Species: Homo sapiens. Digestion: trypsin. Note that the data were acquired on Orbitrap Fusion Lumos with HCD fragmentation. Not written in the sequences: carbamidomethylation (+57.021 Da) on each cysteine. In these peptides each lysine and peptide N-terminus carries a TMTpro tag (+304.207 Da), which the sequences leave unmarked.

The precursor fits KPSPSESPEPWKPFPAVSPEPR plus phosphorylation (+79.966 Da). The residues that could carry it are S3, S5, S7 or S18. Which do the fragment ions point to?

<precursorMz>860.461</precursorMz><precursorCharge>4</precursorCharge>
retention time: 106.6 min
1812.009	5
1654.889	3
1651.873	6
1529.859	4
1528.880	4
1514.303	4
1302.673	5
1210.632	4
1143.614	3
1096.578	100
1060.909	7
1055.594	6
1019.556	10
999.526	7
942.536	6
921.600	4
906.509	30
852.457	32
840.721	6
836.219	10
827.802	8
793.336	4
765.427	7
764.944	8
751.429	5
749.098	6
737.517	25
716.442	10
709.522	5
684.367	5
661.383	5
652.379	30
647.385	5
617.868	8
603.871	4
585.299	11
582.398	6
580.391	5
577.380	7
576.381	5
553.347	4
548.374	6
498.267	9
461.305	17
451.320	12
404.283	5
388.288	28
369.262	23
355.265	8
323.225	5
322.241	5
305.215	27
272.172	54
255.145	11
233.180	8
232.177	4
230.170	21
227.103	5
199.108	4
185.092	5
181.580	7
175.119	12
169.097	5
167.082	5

The assignment to S7 agrees with b5^2+ at 553.347 and b6^2+ at 617.868, while the assignment to S5 does not. The signal assigned to b3^2+ at 461.305, b5^2+ at 553.347 and b6^2+ at 617.868 is compatible with S7 and not with S3. A modification at S7 accounts for y8 at 852.457, y13^2+ at 906.509 and y10 at 1096.578, whereas one at S18 does not. Position of the modification: S7. Written out: KPSPSES(+79.97)PEPWKPFPAVSPEPR.

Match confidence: confident
What each peak is: 175.119 y1 | 272.172 y2 | 498.267 y4 | 585.299 y5 | 684.367 y6 | 852.457 y8 | 999.526 y9 | 1096.578 y10 | 1528.880 y11 | 764.944 y11^2+ | 1812.009 y13 | 906.509 y13^2+ | 1019.556 y15^2+ | 737.517 b1 | 369.262 b1^2+ | 921.600 b3 | 461.305 b3^2+ | 553.347 b5^2+ | 617.868 b6^2+ | 255.145 y2-NH3 | 1210.632 y19-H3PO4^2+ | 1302.673 y21-H3PO4^2+ | 652.379 b7-H3PO4^2+ | 1529.859 b9-H3PO4 | 765.427 b9-H3PO4^2+ | 709.522 a1 | 167.082 internal-PS-H2O | 169.097 internal-PA | 185.092 internal-PS | 199.108 internal-PE-CO | 227.103 internal-PE | 716.442 internal-PWK | 942.536 internal-PEPWK | 305.215 cleaved tag